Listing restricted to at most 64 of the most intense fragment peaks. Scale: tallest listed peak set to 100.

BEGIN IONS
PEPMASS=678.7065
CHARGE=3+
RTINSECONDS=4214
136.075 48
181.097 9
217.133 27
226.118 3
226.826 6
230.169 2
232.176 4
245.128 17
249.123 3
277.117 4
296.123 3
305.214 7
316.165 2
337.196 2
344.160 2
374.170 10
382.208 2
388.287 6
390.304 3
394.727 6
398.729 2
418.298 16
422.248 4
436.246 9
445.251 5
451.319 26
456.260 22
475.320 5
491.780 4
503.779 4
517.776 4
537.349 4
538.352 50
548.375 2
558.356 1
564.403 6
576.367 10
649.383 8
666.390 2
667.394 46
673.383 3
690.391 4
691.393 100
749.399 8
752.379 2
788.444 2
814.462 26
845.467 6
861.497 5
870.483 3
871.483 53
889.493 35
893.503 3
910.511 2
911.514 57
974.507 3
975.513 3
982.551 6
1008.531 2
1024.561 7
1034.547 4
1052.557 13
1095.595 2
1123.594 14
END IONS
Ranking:
1) [TMTpro]-IGTDPTYAPFESK[TMTpro]: very strong, 99%
Modifications: a TMTpro tag on the N-terminus and a TMTpro tag on K13
Monoisotopic mass: 2033.0967 Da
Precursor mass error: +0.5 ppm
Matched intensity: 85%
Bond coverage: 12 of 12
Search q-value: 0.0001
Residues the ladder does not order: none
Peak annotations: 136.075 Imm-Y, 217.133 int PF-CO, 245.128 int PF, 249.123 int FE-CO, 277.117 int FE, 305.214 tag ion, 316.165 int APF, 374.170 int PFE, 390.304 a1, 398.729 y4-H2O++, 418.298 b1, 451.319 y1, 456.260 y5++, 475.320 b2, 491.780 y6++, 538.352 y2, 548.375 a3, 558.356 b3-H2O, 576.367 b3, 649.383 y3-H2O, 667.394 y3, 673.383 b4-H2O, 691.393 b4, 788.444 b5, 814.462 y4, 861.497 a6, 871.483 b6-H2O, 889.493 b6, 893.503 y5-H2O, 911.514 y5, 982.551 y6, 1024.561 a7, 1034.547 b7-H2O, 1052.557 b7, 1095.595 a8, 1123.594 b8

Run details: The proteins were cleaved with trypsin. Data were collected on Orbitrap Fusion Lumos.